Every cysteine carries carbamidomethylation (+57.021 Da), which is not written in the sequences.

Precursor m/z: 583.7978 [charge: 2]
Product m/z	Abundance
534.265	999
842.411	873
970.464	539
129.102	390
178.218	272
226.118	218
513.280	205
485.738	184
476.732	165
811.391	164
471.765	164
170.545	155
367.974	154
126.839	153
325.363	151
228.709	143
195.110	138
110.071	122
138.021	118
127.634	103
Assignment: VPQGGSQPGPSR, 90%
Modified residues: none
Formula: C48H79N17O17
Calculated mass: 1165.5840 Da
Mass error: -2.5 ppm
Intensity explained: 59%
Bond coverage: 4 of 11
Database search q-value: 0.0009
Taxon: Homo sapiens
Residues whose order the peaks leave open: G4-Q7, P8-R12
Explained peaks: 226.12 = PQ internal, 476.73 = y10-H2O^2, 485.74 = y10^2, 513.28 = y5, 534.27 = y11^2, 842.41 = y9, 970.46 = y10

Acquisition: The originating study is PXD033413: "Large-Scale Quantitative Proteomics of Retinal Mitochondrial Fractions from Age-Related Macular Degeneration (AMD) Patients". Sample from Homo sapiens. Conditions of this sample: material: retinal pigment epithelium, organelle-enriched fraction; clinical group: early AMD (Minnesota Grading System stage 2). Enzyme used for proteolysis: trypsin. Tandem mass spectra were obtained on Orbitrap Fusion Lumos.